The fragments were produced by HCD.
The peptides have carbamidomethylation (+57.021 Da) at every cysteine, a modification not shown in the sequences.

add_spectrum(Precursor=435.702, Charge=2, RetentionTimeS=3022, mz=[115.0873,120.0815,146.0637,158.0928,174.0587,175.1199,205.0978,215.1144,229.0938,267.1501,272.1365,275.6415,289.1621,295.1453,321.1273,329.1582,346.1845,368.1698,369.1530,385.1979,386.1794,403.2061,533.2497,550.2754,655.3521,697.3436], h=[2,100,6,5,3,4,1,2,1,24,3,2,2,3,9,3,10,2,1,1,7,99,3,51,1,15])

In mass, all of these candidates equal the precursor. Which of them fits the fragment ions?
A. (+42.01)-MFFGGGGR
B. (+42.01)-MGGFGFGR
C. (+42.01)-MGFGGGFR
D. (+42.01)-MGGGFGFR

Best fit: A
In terms of matched b and y ions, the counts are 9 for A, 3 for B, 3 for C and 3 for D.

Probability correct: 99%
Ion assignments: 120.0815 [F immonium], 146.0637 [a1], 158.0928 [y1-NH3], 174.0587 [b1], 175.1199 [y1], 205.0978 [internal-FG], 215.1144 [y2-NH3], 229.0938 [internal-GGGG], 267.1501 [internal-FF-CO], 272.1365 [y3-NH3], 275.6415 [y6^2+], 289.1621 [y3], 295.1453 [internal-FF], 321.1273 [b2], 329.1582 [y4-NH3], 346.1845 [y4], 386.1794 [y5-NH3], 403.2061 [y5], 533.2497 [y6-NH3], 550.2754 [y6], 697.3436 [y7]